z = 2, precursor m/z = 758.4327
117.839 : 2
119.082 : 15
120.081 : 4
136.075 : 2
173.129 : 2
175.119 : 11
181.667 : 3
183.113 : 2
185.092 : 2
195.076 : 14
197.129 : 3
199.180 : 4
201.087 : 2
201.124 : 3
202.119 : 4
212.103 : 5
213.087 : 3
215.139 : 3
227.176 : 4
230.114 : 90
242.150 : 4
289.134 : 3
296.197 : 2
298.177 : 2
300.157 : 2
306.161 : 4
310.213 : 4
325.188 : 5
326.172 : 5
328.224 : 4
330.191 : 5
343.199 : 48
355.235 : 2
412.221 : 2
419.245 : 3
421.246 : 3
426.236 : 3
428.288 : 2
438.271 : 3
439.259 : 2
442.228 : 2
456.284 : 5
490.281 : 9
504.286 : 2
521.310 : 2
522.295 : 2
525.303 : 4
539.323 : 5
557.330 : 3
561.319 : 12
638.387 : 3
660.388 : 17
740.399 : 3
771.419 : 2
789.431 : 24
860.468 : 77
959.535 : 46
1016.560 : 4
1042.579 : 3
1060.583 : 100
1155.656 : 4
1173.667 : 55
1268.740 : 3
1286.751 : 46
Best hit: TQLLTVAEVAALMR (99%)
Modifications: none; Formula: C66H118N18O20S; Calculated monoisotopic mass: 1514.8490 Da; Intensity explained: 89%; Protein match: Putative DNA-binding protein Rv0500A (Rv0500A, P9WKT7); Residues: 22-35; Observed mass: 1514.851 Da; Order not fixed by the main ion series: T1-Q2
What each peak is:
  173.129 TV-CO internal
  175.119 y1
  183.113 TV-H2O internal
  197.129 LT-H2O internal
  199.180 LL-CO internal
  201.087 AE internal
  201.124 TV internal
  202.119 a2
  212.103 b2-H2O
  213.087 b2-NH3
  215.139 LT internal
  227.176 LL internal
  230.114 b2
  242.150 QL internal
  289.134 y2-NH3
  300.157 VAE internal
  306.161 y2
  310.213 LLT-H2O internal
  325.188 b3-H2O
  326.172 b3-NH3
  328.224 LLT internal
  343.199 b3
  355.235 QLL internal
  419.245 y3
  428.288 a4
  438.271 b4-H2O
  439.259 b4-NH3
  456.284 b4
  490.281 y4
  539.323 b5-H2O
  557.330 b5
  561.319 y5
  638.387 b6-H2O
  660.388 y6
  771.419 y7-H2O
  789.431 y7
  860.468 y8
  959.535 y9
  1042.579 y10-H2O
  1060.583 y10
  1155.656 y11-H2O
  1173.667 y11
  1268.740 y12-H2O
  1286.751 y12

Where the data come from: Origin (species): Mycobacterium tuberculosis H37Rv. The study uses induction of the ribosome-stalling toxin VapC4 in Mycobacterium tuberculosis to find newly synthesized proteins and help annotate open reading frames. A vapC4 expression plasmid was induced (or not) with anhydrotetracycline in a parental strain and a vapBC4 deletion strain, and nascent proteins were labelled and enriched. Protease used: trypsin. Note that the instrument was Orbitrap Eclipse.